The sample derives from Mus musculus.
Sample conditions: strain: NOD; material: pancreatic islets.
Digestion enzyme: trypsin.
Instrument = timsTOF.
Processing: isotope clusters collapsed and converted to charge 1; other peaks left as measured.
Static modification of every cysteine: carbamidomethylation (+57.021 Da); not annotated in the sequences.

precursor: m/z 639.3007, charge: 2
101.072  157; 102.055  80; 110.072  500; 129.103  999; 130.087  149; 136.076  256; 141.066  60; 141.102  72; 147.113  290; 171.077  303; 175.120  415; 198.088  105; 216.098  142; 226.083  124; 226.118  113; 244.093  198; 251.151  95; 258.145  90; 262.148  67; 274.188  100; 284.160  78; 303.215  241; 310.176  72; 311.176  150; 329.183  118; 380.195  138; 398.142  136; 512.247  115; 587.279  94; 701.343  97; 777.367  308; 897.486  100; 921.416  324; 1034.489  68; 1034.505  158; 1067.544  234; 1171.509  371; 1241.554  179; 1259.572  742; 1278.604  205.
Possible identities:
#1 QDIGSHQSYSR (confidence 90%)
Modifications: none
Monoisotopic mass: 1276.5796 Da
Precursor mass error: +5.6 ppm
Cleavages seen: 6 of 10
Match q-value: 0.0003
Protein match: Hematopoietic progenitor cell antigen CD34 (Cd34, Q64314)
Location: 275-285
Residues whose order the peaks leave open: Q1-D2, G4-S5, H6-Q7, S8-Y9
Annotated peaks: 101.072 a(1)+; 110.072 H immonium; 136.076 Y immonium; 175.120 y(1)+; 216.098 a(2)+; 226.083 b(2)-H2O+; 244.093 b(2)+; 258.145 internal IGS; 262.148 y(2)+; 329.183 a(3)+; 512.247 y(4)+; 777.367 y(6)+; 921.416 y(8)+; 1034.505 y(9)+